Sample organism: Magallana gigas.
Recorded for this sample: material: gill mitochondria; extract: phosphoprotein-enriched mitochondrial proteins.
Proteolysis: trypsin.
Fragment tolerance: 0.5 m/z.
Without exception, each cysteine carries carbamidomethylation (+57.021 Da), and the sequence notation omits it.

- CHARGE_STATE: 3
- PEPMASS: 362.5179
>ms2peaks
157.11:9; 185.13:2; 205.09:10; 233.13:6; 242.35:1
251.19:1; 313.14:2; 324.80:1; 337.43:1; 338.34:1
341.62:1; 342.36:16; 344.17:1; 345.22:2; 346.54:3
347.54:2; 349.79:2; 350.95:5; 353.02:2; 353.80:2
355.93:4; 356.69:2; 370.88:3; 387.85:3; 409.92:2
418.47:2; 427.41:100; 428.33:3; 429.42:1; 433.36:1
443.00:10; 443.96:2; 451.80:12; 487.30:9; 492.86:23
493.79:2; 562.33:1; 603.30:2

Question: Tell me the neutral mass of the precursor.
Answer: Neutral mass = 3 × (m/z − 1.00728) = 1084.532 Da.

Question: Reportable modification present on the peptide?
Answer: None to report.

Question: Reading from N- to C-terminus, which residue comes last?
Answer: It is lysine (K).

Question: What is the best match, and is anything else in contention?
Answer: TMLHNDNIK
Est. probability: 99%
Other candidates: -

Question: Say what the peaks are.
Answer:
205.09	a2
233.13	b2
370.88	y6^2
427.41	y7^2
492.86	y8^2

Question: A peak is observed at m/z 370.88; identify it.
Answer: m/z 370.88 is y6^2: the last 6 residues (HNDNIK), charge 2+.

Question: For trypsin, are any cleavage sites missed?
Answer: No site was missed.